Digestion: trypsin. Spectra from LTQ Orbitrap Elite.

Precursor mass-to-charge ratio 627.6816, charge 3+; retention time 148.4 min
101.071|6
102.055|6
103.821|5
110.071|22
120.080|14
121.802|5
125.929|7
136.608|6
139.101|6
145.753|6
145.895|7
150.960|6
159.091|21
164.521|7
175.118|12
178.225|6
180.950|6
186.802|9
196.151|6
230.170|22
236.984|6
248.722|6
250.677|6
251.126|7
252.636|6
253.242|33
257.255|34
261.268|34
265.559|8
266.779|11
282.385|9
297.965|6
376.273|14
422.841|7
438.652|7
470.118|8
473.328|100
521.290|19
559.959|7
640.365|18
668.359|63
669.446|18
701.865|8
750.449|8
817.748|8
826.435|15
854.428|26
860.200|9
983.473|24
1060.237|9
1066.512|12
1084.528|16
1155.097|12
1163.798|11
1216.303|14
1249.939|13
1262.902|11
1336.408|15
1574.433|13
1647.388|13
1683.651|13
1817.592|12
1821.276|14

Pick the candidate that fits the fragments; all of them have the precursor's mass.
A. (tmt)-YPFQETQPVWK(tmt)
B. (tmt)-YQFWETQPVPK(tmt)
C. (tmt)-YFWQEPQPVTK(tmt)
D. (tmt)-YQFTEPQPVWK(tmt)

(tmt)-YQFWETQPVPK(tmt), labeled B. Matched b and y fragment ions: 1 for A, 8 for B, 3 for C and 3 for D.

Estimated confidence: 99%
Fragment ions:
473.328 y2
668.359 b3
854.428 b4
983.473 b5
230.170 tag ion
159.091 immonium W
521.290 b2
669.446 y4
640.365 a3
1084.528 b6
120.080 immonium F
376.273 y1
1066.512 b6-H2O
101.071 immonium Q
102.055 immonium E